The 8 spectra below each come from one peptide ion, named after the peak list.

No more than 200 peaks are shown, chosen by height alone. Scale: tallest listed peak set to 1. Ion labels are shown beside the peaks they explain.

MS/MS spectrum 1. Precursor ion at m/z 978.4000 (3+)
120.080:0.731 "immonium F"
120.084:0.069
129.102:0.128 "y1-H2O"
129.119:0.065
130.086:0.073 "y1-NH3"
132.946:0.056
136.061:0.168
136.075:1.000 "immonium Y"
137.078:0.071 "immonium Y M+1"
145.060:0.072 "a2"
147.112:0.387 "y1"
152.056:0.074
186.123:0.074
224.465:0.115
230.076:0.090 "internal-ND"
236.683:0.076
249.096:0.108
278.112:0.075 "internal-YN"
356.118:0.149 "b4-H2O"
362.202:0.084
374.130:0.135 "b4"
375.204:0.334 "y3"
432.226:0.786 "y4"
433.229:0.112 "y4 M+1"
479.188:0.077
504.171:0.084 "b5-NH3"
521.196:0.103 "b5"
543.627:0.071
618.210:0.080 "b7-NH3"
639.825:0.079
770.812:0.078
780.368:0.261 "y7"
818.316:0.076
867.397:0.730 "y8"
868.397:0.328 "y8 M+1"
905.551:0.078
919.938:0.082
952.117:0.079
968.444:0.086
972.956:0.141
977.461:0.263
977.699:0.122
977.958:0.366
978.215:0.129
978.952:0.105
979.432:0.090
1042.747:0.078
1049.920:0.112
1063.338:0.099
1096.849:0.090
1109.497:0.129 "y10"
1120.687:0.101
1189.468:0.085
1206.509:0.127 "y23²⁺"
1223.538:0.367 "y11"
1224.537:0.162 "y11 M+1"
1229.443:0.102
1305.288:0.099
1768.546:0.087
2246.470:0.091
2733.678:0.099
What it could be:
1. DGSNFGGGGSYNDFGNYNNQSSNFGPMK selected as M+1 (prob. 85%)

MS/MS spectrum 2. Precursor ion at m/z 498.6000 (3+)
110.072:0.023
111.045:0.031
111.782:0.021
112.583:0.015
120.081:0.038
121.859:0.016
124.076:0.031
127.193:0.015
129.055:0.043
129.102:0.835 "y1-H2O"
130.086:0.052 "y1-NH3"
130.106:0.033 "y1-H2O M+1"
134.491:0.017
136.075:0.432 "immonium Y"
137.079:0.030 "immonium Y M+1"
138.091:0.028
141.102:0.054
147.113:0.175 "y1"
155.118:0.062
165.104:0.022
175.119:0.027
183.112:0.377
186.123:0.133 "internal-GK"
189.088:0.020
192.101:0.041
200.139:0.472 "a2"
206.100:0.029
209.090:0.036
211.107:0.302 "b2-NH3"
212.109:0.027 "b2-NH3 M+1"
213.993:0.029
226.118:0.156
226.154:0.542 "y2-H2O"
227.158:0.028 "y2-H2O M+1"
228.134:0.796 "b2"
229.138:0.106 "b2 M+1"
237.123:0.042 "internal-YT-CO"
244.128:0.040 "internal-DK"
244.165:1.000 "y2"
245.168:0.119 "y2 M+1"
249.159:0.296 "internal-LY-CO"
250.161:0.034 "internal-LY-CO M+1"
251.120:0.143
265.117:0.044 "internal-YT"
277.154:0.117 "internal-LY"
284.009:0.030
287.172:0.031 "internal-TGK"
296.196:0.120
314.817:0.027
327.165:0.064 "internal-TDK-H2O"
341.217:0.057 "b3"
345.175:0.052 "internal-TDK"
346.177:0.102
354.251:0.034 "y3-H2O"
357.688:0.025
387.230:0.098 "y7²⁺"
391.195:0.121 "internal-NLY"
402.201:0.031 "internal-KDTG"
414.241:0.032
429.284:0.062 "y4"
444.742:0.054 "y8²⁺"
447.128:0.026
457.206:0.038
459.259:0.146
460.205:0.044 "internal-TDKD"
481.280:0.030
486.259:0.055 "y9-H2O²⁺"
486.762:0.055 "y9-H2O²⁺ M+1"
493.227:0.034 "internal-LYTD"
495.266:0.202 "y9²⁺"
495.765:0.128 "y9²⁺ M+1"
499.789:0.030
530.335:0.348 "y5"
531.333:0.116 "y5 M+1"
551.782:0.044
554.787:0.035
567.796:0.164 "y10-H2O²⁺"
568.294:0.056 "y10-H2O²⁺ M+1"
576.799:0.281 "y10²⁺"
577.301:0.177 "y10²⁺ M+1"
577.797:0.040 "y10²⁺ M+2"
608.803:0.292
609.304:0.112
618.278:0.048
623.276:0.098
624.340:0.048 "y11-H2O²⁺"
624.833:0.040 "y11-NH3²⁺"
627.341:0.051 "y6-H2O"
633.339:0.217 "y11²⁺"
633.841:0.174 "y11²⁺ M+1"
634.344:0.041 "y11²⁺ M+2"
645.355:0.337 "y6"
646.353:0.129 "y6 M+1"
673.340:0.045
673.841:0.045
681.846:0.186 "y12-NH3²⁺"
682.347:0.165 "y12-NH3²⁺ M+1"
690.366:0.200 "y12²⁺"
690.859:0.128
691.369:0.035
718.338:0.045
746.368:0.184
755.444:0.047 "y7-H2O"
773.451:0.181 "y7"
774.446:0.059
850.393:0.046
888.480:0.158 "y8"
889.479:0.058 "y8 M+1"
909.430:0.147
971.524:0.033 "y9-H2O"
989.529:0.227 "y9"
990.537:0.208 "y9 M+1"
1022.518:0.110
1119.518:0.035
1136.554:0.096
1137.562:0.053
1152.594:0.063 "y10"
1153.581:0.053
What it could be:
1. INLYTDKDTGKPK selected as M+1 (prob. 90%)

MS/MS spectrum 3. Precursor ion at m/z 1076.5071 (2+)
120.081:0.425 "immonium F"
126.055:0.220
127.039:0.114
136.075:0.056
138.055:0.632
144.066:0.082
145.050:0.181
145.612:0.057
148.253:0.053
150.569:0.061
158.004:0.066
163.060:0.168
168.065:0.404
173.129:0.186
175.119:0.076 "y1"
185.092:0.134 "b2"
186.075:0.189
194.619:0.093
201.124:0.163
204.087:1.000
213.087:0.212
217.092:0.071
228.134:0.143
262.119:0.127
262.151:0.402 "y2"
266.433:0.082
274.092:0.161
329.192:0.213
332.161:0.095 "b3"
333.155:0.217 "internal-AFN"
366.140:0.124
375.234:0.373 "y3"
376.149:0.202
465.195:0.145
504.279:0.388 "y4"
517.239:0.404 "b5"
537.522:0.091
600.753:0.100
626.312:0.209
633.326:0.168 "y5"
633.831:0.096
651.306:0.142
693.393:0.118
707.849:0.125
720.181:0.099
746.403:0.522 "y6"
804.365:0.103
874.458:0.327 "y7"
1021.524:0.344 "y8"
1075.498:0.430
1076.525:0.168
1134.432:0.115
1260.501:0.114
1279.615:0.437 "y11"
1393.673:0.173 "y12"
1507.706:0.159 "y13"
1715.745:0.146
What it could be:
1. [Acetyl]-AAFNAQNNGSNFQLEEISR (prob. 99%)

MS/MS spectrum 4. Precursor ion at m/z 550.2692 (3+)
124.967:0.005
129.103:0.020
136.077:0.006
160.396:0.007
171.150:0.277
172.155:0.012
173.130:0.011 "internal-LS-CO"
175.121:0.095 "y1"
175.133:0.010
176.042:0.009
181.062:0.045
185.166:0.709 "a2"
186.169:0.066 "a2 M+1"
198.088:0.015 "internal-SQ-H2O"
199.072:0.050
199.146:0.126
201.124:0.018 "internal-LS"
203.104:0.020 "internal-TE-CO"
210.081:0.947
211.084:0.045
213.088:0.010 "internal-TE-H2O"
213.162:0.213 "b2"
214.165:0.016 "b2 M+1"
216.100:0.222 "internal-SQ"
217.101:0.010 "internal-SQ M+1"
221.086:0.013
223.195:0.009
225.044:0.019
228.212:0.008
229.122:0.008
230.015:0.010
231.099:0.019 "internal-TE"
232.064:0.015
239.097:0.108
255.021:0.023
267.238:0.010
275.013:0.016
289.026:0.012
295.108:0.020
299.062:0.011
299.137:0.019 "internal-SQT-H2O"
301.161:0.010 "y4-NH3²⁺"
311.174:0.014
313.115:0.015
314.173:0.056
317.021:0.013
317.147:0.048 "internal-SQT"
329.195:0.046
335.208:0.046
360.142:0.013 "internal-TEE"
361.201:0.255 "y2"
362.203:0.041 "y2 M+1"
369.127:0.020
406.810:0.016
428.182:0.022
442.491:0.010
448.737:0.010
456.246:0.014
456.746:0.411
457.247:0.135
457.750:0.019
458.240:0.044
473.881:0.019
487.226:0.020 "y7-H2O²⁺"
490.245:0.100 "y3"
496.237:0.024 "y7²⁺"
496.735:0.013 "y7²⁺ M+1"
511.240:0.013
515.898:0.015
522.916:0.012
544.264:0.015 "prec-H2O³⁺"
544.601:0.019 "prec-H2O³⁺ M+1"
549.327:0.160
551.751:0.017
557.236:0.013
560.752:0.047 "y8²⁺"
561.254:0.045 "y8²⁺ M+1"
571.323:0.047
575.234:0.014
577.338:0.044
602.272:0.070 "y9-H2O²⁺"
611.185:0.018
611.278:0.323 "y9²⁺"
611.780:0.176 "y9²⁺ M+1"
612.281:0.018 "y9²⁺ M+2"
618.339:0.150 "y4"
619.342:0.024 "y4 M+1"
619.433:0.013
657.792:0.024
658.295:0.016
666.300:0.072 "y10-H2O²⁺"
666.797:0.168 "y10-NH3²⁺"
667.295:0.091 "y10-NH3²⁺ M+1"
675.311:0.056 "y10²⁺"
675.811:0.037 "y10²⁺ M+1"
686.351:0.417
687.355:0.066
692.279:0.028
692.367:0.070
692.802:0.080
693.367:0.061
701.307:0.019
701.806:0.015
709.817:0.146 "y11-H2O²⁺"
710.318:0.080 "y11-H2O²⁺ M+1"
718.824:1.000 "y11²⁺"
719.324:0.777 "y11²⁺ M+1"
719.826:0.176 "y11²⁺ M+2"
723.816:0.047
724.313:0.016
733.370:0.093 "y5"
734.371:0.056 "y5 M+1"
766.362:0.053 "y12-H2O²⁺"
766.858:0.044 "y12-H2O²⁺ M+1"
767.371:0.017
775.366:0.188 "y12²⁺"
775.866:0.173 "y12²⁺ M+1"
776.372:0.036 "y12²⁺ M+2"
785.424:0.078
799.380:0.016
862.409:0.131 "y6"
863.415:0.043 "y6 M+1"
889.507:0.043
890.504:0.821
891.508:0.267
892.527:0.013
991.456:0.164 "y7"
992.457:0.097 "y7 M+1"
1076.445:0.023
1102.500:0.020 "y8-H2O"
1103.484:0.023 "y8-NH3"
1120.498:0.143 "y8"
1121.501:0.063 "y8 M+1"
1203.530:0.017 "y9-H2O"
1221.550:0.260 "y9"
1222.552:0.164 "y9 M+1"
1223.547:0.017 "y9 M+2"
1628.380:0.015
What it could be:
1. VLSQTEEEDKEWR (prob. 99%)

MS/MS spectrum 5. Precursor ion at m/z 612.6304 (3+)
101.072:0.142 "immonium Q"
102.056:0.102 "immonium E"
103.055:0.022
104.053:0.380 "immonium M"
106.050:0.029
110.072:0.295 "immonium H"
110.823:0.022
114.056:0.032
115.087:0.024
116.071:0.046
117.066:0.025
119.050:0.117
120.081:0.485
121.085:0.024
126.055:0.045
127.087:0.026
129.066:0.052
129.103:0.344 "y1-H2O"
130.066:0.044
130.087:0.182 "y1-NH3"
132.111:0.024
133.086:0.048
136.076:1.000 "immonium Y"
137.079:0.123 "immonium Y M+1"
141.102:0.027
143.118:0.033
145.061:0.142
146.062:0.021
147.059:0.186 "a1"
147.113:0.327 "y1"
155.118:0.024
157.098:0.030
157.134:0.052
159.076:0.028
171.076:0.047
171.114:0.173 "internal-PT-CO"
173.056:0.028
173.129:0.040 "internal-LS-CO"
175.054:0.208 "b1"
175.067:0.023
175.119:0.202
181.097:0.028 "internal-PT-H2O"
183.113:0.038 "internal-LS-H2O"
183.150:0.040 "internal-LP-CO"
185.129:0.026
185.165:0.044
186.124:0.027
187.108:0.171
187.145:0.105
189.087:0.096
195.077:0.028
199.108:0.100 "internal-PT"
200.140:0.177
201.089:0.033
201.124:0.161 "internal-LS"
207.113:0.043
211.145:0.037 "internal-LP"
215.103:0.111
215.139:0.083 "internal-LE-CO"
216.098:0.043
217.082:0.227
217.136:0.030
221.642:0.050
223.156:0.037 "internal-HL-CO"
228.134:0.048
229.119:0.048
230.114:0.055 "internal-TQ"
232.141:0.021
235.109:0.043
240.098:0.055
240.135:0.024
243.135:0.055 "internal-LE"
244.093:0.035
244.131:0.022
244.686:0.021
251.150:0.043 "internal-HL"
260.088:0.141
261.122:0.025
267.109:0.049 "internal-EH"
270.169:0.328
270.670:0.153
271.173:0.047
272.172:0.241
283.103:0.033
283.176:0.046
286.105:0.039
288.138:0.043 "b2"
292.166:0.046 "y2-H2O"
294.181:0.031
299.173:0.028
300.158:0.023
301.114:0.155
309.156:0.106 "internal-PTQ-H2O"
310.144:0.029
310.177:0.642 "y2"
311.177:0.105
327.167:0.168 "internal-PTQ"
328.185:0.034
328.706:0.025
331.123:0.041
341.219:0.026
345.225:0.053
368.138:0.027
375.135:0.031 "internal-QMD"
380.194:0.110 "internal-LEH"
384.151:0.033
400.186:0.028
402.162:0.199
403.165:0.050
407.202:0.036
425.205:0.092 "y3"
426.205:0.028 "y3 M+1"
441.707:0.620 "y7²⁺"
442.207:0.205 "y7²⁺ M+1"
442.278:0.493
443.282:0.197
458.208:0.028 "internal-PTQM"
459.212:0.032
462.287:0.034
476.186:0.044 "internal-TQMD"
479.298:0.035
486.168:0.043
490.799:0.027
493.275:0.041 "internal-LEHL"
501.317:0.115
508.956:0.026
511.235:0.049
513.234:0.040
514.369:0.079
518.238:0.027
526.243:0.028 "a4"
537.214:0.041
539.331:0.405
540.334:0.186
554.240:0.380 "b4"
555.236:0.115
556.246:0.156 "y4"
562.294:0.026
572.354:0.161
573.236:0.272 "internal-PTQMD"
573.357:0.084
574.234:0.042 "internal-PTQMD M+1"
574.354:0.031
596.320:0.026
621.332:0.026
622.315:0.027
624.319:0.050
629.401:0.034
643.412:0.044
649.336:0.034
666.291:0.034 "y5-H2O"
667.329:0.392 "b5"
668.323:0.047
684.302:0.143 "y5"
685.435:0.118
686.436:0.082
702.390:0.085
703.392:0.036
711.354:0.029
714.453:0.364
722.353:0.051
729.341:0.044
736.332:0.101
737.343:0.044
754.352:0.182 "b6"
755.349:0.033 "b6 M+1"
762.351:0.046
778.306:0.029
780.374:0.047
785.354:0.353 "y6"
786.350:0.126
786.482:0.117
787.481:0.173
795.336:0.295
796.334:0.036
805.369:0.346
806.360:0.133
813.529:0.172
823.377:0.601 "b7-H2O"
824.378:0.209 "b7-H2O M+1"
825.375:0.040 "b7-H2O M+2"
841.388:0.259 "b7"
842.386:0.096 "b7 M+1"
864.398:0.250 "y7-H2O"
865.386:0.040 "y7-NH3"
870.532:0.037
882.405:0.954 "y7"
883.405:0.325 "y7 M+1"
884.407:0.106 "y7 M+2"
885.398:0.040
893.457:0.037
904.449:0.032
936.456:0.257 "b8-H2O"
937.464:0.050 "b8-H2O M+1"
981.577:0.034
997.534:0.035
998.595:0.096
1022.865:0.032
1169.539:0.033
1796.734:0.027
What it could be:
1. [Carbamyl]-MLEHLSSLPTQMDYK (prob. 99%)

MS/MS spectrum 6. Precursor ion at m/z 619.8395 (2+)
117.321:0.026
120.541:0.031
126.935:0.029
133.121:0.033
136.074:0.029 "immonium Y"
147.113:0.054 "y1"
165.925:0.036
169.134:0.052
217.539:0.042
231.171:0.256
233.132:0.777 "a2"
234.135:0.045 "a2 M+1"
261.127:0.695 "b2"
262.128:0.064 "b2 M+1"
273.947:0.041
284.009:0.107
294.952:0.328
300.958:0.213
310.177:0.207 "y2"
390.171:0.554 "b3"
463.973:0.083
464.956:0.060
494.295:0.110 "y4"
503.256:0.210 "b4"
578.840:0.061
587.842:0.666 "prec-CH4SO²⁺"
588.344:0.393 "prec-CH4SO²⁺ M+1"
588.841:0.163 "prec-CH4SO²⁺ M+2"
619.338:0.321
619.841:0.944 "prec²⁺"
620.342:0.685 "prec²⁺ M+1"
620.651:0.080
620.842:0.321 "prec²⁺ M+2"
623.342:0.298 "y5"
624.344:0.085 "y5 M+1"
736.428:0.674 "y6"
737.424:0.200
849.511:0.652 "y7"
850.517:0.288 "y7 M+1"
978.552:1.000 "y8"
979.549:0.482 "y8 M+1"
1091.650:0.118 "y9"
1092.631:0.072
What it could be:
1. M[Oxidation]LEIIEAIYK (prob. 99%)

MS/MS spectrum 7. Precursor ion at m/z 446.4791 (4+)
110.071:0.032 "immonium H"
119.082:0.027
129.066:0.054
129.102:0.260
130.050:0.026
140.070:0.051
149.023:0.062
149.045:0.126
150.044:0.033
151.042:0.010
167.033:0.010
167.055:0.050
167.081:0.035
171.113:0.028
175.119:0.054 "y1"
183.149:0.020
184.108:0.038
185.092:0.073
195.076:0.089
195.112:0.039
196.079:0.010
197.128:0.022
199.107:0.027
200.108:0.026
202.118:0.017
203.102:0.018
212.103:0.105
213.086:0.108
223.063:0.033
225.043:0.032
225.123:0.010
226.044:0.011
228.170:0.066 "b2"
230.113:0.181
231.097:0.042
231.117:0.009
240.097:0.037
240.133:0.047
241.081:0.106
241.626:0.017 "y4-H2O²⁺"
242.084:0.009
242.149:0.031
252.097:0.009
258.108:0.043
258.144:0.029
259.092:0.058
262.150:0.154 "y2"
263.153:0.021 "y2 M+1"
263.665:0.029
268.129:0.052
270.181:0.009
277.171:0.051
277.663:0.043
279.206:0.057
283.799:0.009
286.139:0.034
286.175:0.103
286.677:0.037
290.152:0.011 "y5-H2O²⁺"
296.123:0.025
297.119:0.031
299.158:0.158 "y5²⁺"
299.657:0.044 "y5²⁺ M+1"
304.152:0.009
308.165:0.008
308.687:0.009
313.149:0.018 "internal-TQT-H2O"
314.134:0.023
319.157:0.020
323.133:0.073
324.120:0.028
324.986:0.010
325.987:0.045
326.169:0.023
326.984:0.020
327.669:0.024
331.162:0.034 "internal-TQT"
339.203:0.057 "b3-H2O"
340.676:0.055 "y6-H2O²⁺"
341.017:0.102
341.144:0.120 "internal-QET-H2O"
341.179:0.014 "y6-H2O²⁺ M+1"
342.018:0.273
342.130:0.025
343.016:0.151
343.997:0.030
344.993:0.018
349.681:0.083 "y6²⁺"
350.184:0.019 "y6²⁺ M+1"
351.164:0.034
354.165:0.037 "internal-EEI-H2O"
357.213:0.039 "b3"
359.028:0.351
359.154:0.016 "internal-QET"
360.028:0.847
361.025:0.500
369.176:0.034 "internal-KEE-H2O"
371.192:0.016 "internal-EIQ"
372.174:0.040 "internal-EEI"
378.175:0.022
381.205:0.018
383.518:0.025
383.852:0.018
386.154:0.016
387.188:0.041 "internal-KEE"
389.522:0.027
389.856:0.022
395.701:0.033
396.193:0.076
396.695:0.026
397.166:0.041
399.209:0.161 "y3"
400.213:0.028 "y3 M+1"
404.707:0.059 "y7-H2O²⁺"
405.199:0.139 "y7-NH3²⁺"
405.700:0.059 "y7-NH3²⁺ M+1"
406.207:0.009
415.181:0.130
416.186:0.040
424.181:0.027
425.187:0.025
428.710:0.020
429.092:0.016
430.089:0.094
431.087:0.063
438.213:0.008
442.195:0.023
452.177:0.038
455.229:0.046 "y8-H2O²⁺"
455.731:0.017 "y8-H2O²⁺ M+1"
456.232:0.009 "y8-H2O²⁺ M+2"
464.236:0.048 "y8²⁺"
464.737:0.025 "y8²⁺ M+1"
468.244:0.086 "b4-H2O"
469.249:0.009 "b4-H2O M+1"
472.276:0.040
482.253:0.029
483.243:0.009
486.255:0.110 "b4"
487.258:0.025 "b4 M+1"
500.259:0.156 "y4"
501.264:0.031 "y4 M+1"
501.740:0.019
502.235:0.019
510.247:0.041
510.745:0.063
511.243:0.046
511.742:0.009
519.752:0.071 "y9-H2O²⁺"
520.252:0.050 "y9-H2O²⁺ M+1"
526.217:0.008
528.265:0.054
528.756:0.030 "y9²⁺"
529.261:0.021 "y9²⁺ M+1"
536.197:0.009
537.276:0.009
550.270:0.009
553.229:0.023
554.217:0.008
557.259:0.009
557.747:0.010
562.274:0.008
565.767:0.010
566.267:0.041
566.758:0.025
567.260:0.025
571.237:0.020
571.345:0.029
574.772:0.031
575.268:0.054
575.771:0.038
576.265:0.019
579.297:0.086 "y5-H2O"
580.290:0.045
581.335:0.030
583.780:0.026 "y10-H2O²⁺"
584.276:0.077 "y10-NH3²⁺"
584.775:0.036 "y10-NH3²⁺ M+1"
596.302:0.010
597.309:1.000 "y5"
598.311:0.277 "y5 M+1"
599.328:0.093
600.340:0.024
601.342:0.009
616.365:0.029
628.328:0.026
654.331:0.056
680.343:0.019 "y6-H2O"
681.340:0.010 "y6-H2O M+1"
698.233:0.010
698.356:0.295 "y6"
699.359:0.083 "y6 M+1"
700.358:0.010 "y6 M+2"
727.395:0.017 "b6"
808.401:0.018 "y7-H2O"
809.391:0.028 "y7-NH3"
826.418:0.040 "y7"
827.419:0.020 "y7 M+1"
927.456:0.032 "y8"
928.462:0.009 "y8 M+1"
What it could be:
1. VKEEIQETQTPTHSR (prob. 99%)

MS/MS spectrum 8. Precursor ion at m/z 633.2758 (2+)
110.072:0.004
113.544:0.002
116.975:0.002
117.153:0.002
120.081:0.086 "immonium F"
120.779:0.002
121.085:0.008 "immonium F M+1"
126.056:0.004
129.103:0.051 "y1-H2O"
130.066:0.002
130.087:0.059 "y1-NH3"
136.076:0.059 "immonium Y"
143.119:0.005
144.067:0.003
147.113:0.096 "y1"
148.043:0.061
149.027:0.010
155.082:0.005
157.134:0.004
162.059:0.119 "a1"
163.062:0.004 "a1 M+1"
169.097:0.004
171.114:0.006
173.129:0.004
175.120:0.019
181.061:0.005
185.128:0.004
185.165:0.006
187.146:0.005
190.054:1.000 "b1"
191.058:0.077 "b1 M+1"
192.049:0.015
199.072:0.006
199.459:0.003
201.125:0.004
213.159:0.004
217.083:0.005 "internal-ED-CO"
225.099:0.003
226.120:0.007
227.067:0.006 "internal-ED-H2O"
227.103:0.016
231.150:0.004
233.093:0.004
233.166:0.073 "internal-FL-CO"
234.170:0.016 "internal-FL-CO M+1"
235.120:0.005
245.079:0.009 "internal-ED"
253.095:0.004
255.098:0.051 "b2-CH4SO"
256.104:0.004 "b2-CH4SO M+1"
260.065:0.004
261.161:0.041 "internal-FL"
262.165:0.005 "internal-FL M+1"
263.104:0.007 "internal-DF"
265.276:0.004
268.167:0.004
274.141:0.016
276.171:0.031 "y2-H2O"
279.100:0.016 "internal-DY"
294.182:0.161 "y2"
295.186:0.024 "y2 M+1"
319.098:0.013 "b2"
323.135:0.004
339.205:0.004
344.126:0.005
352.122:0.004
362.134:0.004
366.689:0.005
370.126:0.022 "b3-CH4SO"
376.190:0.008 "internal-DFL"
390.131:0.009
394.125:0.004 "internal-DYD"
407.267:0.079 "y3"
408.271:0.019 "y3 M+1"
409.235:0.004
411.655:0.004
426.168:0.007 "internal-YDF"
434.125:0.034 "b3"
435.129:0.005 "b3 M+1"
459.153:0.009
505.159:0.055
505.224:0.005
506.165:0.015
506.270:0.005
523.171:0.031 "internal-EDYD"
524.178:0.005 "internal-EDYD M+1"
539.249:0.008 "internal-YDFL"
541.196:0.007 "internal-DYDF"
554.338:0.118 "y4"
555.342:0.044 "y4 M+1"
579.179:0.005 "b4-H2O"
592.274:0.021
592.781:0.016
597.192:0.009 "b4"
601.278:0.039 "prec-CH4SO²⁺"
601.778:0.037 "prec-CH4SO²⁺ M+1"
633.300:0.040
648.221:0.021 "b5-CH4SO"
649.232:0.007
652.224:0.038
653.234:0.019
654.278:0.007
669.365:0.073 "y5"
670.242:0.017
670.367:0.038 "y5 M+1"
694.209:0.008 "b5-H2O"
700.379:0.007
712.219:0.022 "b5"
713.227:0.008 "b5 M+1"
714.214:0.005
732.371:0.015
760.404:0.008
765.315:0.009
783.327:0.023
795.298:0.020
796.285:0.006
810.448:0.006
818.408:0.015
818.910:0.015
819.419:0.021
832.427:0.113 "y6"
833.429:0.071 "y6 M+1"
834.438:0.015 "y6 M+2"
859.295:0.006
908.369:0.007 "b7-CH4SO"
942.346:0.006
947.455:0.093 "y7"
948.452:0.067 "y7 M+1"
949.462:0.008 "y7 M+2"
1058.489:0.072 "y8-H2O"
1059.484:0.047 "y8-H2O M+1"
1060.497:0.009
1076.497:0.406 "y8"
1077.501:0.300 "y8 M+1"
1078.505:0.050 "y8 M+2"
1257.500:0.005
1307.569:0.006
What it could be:
1. [Acetyl]-M[Oxidation]EDYDFLFK (prob. 99%)

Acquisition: Sample from Homo sapiens. Fragmentation technique: HCD.